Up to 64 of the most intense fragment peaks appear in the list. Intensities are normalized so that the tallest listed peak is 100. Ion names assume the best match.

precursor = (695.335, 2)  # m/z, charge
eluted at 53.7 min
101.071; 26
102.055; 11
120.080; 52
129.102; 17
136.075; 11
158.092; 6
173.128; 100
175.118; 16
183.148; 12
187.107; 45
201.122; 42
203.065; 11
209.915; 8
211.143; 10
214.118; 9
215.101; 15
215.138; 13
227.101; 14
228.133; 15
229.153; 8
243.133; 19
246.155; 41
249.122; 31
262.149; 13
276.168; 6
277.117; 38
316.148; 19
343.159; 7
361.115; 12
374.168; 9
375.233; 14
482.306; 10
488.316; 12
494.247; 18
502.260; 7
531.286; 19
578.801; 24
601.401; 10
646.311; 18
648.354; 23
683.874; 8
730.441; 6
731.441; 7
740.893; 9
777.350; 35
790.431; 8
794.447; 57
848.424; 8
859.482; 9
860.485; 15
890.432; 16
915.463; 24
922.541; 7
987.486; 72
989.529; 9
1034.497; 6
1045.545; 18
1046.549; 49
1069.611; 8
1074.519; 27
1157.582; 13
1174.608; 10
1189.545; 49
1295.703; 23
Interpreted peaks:
| m/z | ion |
|---|---|
| 175.118 | y1 |
| 246.155 | y2 |
| 531.286 | y5 |
| 646.311 | y6 |
| 777.350 | y7 |
| 890.432 | y8 |
| 987.486 | y9 |
| 494.247 | y9(2+) |
| 1074.519 | y10 |
| 1189.545 | y11 |
| 201.122 | b2 |
| 316.148 | b3 |
| 158.092 | y1-NH3 |
| 173.128 | a2 |
Top candidate: SIDSPLMDAVDAR - 99%
Formula: C57H96N16O22S | Monoisotopic mass: 1388.6606 Da | Matched intensity: 37% | Backbone bonds with an ion: 9 of 12 | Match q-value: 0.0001 | Source protein: Talin-2-like (LOC116304195, A0A6P8IU60) | Neutral mass: 1388.655 Da

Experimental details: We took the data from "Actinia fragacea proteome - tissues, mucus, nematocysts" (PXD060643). The sample comes from Actinia fragacea. Sample details: extract: SDT buffer protein extract, trypsin digest. Enzyme: trypsin. Instrument used: Q Exactive HF. Fragmentation used: HCD.